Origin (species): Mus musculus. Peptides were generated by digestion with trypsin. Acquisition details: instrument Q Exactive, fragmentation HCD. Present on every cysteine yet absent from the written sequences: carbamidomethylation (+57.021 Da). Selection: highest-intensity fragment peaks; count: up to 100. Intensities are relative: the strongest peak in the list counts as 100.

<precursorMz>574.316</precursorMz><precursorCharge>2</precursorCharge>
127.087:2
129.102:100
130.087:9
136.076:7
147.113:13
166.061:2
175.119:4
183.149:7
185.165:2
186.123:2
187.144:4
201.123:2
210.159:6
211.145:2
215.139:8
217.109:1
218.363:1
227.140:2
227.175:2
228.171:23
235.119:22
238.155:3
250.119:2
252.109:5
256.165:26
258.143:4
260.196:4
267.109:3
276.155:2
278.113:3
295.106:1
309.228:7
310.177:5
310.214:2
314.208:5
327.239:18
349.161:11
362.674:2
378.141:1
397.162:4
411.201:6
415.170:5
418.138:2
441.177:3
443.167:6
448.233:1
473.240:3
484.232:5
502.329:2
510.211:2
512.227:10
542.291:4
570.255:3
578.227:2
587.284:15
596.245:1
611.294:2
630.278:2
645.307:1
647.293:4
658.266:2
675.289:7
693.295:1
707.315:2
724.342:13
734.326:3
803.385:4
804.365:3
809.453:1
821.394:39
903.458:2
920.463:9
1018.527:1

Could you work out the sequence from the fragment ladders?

Taking the precursor at m/z 574.316 with its charge of 2+, we get a neutral mass of 1146.617 Da.

y-ion ladder, read starting at the C-terminus, from H2O plus a proton (19.018):
y1 147.113: +128.095 = K
y2 310.177: +163.064 = Y
y3 473.240: +163.063 = Y
y4 587.284: +114.044 = N
y5 724.342: +137.058 = H
y6 821.394: +97.052 = P
y7 920.463: +99.069 = V
Final y -> MH+: 227.16 = a gap consistent with K + V

Take a proton (1.007) as the start and read the b series from the N-terminus:
b2 228.171: +227.164 = a gap consistent with K + V
b3 327.239: +99.068 = V

Reading, N- to C-terminus: (227.164 Da)VPHNYYK (unresolved stretches are given as masses).

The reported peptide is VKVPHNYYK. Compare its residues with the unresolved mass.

The gap of 227.164 is VK, calculated 227.163.
Peptide mass: 1146.619 Da (calculated).

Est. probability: 99%
Ions assigned:
- 129.102: y1-18
- 130.087: y1-17
- 136.076: Imm-Y
- 147.113: y1
- 210.159: b2-18
- 211.145: b2-17
- 228.171: b2
- 309.228: b3-18
- 310.177: y2
- 310.214: b3-17
- 327.239: b3
- 349.161: internal PHN
- 362.674: y5^2
- 411.201: y6^2
- 415.170: internal HNY
- 441.177: internal NYY
- 448.233: internal VPHN
- 473.240: y3
- 512.227: internal PHNY
- 570.255: y4-17
- 587.284: y4
- 675.289: internal PHNYY
- 707.315: y5-17
- 724.342: y5
- 804.365: y6-17
- 821.394: y6
- 920.463: y7